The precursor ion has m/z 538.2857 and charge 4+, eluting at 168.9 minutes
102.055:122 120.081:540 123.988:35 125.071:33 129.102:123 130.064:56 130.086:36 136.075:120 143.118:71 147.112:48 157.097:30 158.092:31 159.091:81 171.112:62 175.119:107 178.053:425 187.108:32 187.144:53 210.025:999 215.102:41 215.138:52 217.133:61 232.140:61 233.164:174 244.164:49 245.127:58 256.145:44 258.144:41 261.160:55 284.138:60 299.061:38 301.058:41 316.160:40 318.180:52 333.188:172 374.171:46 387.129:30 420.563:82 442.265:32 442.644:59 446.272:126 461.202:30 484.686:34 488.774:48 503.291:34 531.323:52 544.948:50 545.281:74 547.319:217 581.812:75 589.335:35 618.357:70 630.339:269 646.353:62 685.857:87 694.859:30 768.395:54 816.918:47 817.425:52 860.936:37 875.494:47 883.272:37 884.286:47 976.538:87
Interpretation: LFGLSPFEPWTTKDKVER
Conf.: confident, 99%
Modifications: none
Theoretical neutral mass: 2149.1208 Da
Precursor mass error: -3.3 ppm
Intensity explained: 40%
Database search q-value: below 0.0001
Organism: Mus musculus
Neutral mass: 2149.114 Da
Ions assigned: [(175.119, "y1 +R"), (531.323, "y4 +KVE"), (646.353, "y5 +D"), (875.494, "y7 +TK"), (976.538, "y8 +T"), (488.774, "y8++"), (581.812, "y9++ +W"), (630.339, "y10++ +P"), (420.563, "y10+++"), (694.859, "y11++ +E"), (768.395, "y12++ +F"), (816.918, "y13++ +P"), (544.948, "y13+++"), (261.160, "b2 +LF"), (318.180, "b3 +G"), (158.092, "y1-NH3"), (685.857, "y11-H2O++"), (233.164, "a2"), (258.144, "int(GLS)"), (374.171, "int(PFE)"), (461.202, "int(SPFE)"), (102.055, "immonium E"), (120.081, "immonium F"), (159.091, "immonium W"), (545.281, "y13+++ 13C"), (817.425, "y13++ 13C")]

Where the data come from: Organisms in this study: Homo sapiens and Mus musculus. Conditions of this sample: material: heart; time: adult (90 days); extract: mitochondria-enriched protein extract. Digestion was done with trypsin. The peptides were measured on Q Exactive.